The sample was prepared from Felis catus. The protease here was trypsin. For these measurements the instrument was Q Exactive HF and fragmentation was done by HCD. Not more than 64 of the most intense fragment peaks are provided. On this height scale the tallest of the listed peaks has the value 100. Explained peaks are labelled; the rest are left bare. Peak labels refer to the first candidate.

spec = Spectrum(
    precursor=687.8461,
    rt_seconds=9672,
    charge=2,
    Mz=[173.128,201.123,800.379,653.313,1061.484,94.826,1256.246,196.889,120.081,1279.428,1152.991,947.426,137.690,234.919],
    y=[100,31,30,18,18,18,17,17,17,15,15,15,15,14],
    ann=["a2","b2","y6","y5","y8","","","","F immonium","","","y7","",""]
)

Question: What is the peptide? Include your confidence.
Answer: {"SIINFFVECFR": "very high, 99%"}